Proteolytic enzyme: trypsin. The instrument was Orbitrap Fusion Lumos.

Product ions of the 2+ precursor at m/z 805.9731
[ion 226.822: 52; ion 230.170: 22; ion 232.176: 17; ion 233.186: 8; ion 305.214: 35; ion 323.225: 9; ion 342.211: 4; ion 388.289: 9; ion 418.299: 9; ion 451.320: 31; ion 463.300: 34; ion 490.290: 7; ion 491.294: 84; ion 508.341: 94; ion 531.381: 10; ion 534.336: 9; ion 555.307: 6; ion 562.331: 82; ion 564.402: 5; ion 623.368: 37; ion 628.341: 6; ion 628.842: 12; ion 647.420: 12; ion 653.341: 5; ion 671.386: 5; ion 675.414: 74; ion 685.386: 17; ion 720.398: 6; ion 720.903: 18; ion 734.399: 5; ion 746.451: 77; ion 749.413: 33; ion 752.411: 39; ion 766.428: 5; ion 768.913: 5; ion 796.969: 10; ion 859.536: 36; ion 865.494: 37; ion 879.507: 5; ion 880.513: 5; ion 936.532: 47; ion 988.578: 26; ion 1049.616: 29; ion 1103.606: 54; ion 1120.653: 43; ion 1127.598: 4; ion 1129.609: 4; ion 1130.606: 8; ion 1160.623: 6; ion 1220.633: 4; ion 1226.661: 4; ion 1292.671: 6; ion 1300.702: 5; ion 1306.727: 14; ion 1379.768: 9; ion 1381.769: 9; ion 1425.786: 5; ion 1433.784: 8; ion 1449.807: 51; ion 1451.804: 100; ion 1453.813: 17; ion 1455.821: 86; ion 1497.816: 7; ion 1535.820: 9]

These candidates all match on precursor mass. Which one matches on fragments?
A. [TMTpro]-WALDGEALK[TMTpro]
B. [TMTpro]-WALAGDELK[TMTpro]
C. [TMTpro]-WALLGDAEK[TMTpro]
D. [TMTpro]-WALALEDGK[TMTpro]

(D)

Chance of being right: 99%
Peak annotations: 305.214 is intact tag, 451.320 is y_1, 463.300 is a_1, 491.294 is b_1, 508.341 is y_2, 534.336 is a_2, 562.331 is b_2, 623.368 is y_3, 647.420 is a_3, 675.414 is b_3, 734.399 is y_4-H2O, 746.451 is b_4, 752.411 is y_4, 796.969 is precursor-H2O++, 859.536 is b_5, 865.494 is y_5, 936.532 is y_6, 988.578 is b_6, 1049.616 is y_7, 1103.606 is b_7, 1120.653 is y_8, 1160.623 is b_8